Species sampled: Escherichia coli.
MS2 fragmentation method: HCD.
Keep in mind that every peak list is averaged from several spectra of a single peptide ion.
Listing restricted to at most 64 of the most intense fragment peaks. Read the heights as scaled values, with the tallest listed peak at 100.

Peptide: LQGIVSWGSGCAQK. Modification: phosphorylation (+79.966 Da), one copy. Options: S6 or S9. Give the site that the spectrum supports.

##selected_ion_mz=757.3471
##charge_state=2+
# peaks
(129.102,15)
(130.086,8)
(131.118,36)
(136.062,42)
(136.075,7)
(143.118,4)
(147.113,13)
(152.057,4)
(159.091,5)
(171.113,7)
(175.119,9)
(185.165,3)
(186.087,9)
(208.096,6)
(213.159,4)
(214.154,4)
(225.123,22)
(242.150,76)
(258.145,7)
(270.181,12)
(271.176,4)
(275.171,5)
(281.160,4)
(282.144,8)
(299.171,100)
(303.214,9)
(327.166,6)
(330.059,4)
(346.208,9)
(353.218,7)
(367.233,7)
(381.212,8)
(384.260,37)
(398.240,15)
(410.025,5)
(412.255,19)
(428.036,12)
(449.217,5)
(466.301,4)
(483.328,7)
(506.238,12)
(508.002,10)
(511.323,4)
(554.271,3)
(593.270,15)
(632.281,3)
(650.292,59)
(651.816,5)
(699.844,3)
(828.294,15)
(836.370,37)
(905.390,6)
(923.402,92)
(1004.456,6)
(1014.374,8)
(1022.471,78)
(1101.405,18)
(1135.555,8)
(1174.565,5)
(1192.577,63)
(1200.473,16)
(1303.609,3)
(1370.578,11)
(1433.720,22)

Evidence: y6 at 593.270, y7 at 650.292 and y8 at 836.370. Fits S6. Does not fit S9. Site: S6. Peptide: LQGIVS(+79.97)WGSGCAQK.

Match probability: 0.99
Labelled peaks:
147.113  y1
275.171  y2
346.208  y3
449.217  y4
506.238  y5
593.270  y6
650.292  y7
836.370  y8
242.150  b2
299.171  b3
412.255  b4
511.323  b5
129.102  y1-H2O
130.086  y1-NH3
258.145  y2-NH3
632.281  y7-H2O
905.390  y9-H3PO4
1004.456  y10-H3PO4
1174.565  y12-H3PO4
651.816  y13-H3PO4 2+
225.123  b2-NH3
281.160  b3-H2O
282.144  b3-NH3
214.154  a2
271.176  a3
384.260  a4
483.328  a5
143.118  internal-GI-CO
171.113  internal-GI
185.165  internal-IV-CO
186.087  internal-QG
213.159  internal-IV
270.181  internal-GIV
398.240  internal-QGIV
159.091  imm. W